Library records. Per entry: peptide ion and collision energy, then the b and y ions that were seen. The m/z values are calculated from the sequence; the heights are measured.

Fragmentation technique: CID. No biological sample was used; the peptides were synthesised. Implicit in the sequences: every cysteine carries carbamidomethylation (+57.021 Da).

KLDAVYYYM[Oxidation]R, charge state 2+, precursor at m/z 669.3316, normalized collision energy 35
<pre>
(242.19,6) b2
(264.16,1) b5(2+)
(322.15,3) y2
(357.21,16) b3
(406.18,1) y5(2+)
(427.23,1) b7(2+)
(428.25,6) b4
(455.71,1) y6(2+)
(485.22,11) y3
(491.23,1) y7(2+)
(527.32,33) b5
(548.74,1) y8(2+)
(582.28,1) b9(2+)
(605.28,3) y9(2+)
(648.28,31) y4
(690.38,14) b6
(811.34,100) y5
(853.45,10) b7
(910.41,32) y6
(981.45,45) y7
(1016.51,4) b8
(1096.48,61) y8
(1163.54,4) b9
(1209.56,41) y9
</pre>

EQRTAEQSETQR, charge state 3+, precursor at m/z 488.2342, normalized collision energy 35
<pre>
(175.12,10) y1
(258.11,22) b2
(258.13,22) b4(2+)
(303.18,7) y2
(310.65,28) y5(2+)
(358.17,20) b6(2+)
(374.68,39) y6(2+)
(404.23,52) y3
(414.21,23) b3
(439.20,38) y7(2+)
(465.72,100) b8(2+)
(525.25,7) y9(2+)
(533.27,59) y4
(580.76,12) b10(2+)
(586.29,18) b5
(603.30,10) y10(2+)
(620.30,91) y5
(644.79,11) b11(2+)
(715.34,9) b6
(748.36,25) y6
(843.40,4) b7
(877.40,2) y7
</pre>

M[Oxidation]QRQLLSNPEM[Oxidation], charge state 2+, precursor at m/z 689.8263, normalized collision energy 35
<pre>
(276.10,1) b2
(295.10,2) y2
(337.18,1) b5(2+)
(392.15,98) y3
(393.72,1) b6(2+)
(432.20,4) b3
(437.23,1) b7(2+)
(494.26,3) b8(2+)
(506.19,35) y4
(542.78,5) b9(2+)
(552.28,1) y9(2+)
(560.26,5) b4
(593.22,32) y5
(607.30,13) b10(2+)
(673.35,20) b5
(706.31,8) y6
(786.43,50) b6
(819.39,4) y7
(873.46,27) b7
(947.45,2) y8
(987.50,100) b8
(1084.56,1) b9
(1103.55,1) y9
(1213.60,8) b10
(1231.61,1) y10
</pre>

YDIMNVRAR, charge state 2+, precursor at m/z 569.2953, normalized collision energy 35
<pre>
(175.12,2) y1
(246.16,1) y2
(251.17,1) y4(2+)
(279.10,2) b2
(308.19,1) y5(2+)
(373.71,2) y6(2+)
(392.18,1) b3
(402.26,1) y3
(430.25,100) y7(2+)
(446.72,1) b7(2+)
(482.24,1) b8(2+)
(487.76,2) y8(2+)
(501.33,3) y4
(523.22,1) b4
(615.37,1) y5
(637.27,2) b5
(736.33,1) b6
(746.41,1) y6
(859.49,1) y7
(892.43,1) b7
(963.47,2) b8
(974.52,1) y8
</pre>

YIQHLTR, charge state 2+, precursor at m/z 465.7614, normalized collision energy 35
<pre>
(175.12,11) y1
(263.66,2) y4(2+)
(271.64,1) b4(2+)
(276.17,17) y2
(277.15,16) b2
(327.69,9) y5(2+)
(328.18,9) b5(2+)
(378.71,1) b6(2+)
(384.23,16) y6(2+)
(389.25,23) y3
(405.21,9) b3
(526.31,59) y4
(542.27,10) b4
(654.37,100) y5
(655.36,39) b5
(756.40,12) b6
(767.45,4) y6
</pre>

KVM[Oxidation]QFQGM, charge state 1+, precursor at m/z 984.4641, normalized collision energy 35
<pre>
(335.14,3) y3
(375.21,14) b3
(482.21,12) y4
(503.26,16) b4
(610.27,19) y5
(650.33,62) b5
(757.30,46) y6
(778.39,100) b6
(835.41,56) b7
(856.37,26) y7
</pre>

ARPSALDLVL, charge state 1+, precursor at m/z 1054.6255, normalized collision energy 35
<pre>
(325.20,1) b3
(344.25,1) y3
(412.23,1) b4
(459.28,1) y4
(483.27,2) b5
(572.37,1) y5
(596.35,3) b6
(643.40,1) y6
(711.38,100) b7
(730.43,1) y7
(824.46,8) b8
(827.49,3) y8
(923.53,13) b9
(983.59,1) y9
</pre>